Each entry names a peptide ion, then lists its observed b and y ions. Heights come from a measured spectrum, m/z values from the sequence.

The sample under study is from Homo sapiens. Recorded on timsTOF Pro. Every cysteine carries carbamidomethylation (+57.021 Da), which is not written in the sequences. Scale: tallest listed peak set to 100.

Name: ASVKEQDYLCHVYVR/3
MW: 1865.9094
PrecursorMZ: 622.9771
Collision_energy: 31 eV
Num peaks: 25
274.187 23 y2
337.193 56 y5^2
417.208 34 y6^2
437.251 81 y3
461.219 26 b8^2
473.750 78 y7^2
515.282 18 b5
536.319 35 y4
555.282 51 y8^2
643.341 43 b6
666.306 53 b11^2
673.378 100 y5
676.824 27 y10^2
741.346 41 y11^2
758.368 19 b7
805.393 68 y12^2
833.409 18 y6
854.927 43 y13^2
921.431 32 b8
946.493 35 y7
1034.515 39 b9
1109.556 20 y8
1194.546 43 b10
1224.583 8 y9
1352.642 8 y10

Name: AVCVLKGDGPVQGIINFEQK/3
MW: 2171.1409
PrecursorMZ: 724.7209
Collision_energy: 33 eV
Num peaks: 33
331.143 33 b3
336.199 17 b6^2
389.708 65 y6^2
404.214 20 y3
430.212 93 b4
499.260 64 b10^2
538.790 21 y9^2
543.296 59 b5
548.795 100 b11^2
551.282 8 y4
636.851 41 y11^2
665.325 35 y5
665.362 51 y12^2
728.412 45 b7
751.386 81 y14^2
778.409 62 y6
811.440 43 b16^2
815.433 33 y15^2
843.439 19 b8
871.975 52 y16^2
891.493 31 y7
900.461 46 b9
921.510 18 y17^2
948.515 19 y8
949.496 67 b18^2
1001.525 36 y18^2
1076.573 48 y9
1096.582 18 b11
1224.641 9 b12
1272.695 38 y11
1281.662 25 b13
1394.746 20 b14
1501.765 20 y14

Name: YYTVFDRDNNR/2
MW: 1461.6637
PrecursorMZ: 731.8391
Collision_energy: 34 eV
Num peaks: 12
327.134 50 b2
403.205 100 y3
428.182 45 b3
518.232 33 y4
674.318 34 b5
674.333 21 y5
789.345 37 b6
789.360 59 y6
936.428 29 y7
1060.473 33 b8
1174.516 31 b9
1288.559 36 b10

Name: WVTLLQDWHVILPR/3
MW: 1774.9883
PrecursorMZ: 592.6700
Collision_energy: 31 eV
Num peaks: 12
272.172 50 y2
286.155 100 b2
385.256 84 y3
460.777 97 y7^2
498.340 63 y4
500.287 66 b4
597.408 10 y5
638.862 59 y10^2
734.467 64 y6
745.928 84 y12^2
1035.573 26 y8
1163.632 38 y9

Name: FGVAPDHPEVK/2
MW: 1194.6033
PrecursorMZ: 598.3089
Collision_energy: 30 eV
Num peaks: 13
246.181 10 y2
304.166 61 b3
375.203 41 b4
472.277 58 y4
609.336 48 y5
724.341 23 b7
724.362 49 y6
821.394 44 b8
821.415 78 y7
892.452 100 y8
950.437 9 b9
991.521 24 y9
1048.542 23 y10

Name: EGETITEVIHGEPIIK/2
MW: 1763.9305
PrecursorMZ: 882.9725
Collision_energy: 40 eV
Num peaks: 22
260.197 31 y2
373.281 32 y3
417.162 65 b4
470.334 100 y4
530.246 58 b5
631.293 12 b6
656.398 28 y6
760.336 62 b7
793.457 82 y7
859.404 55 b8
906.541 34 y8
972.488 24 b9
1005.609 26 y9
1109.547 43 b10
1134.652 15 y10
1166.569 69 b11
1235.699 12 y11
1295.611 12 b12
1348.783 69 y12
1449.831 12 y13
1505.748 66 b14
1618.832 14 b15

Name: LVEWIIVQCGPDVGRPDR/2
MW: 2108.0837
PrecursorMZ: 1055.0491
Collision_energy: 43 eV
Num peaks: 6
641.366 82 b5
699.390 82 y6
981.577 100 b8
1128.521 80 y10
1141.607 18 b9
1509.777 52 b13

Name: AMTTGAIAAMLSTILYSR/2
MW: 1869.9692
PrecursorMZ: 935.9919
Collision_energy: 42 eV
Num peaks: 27
262.151 26 y2
304.133 25 b3
405.180 19 b4
425.214 67 y3
462.202 42 b5
533.239 88 b6
538.298 48 y4
646.323 68 b7
651.382 60 y5
717.360 23 b8
752.430 31 y6
788.397 15 b9
839.462 51 y7
919.438 38 b10
952.546 43 y8
1032.522 10 b11
1083.587 35 y9
1119.554 11 b12
1154.624 33 y10
1225.661 100 y11
1338.745 23 y12
1409.782 27 y13
1446.770 9 b15
1466.804 4 y14
1567.851 9 y15
1609.833 5 b16
1668.899 19 y16

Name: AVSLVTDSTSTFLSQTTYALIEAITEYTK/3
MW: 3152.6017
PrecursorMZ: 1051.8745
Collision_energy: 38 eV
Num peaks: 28
371.229 42 b4
411.224 42 y3
470.297 81 b5
540.266 56 y4
571.345 56 b6
641.314 72 y5
686.372 12 b7
754.398 53 y6
758.401 56 y13^2
773.404 12 b8
825.435 100 y7
954.478 38 y8
961.484 78 b10
973.012 22 y17^2
1046.546 31 y18^2
1067.562 64 y9
1097.070 59 y19^2
1140.586 25 y20^2
1180.646 46 y10
1251.683 64 y11
1322.684 48 b13
1342.663 12 y24^2
1392.197 64 y25^2
1409.716 11 b14
1414.746 69 y12
1515.794 28 y13
1537.774 31 b15
1638.822 11 b16

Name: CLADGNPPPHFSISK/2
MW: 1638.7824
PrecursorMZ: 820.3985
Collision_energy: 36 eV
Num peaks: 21
274.122 28 b2
345.159 28 b3
347.229 46 y3
434.261 17 y4
460.186 37 b4
517.208 28 b5
581.329 30 y5
631.250 35 b6
728.303 6 b7
815.441 13 y7
825.356 26 b8
912.494 30 y8
1009.547 100 y9
1059.468 14 b10
1123.589 19 y10
1180.611 43 y11
1206.536 20 b11
1293.568 27 b12
1295.638 17 y12
1366.675 23 y13
1406.652 22 b13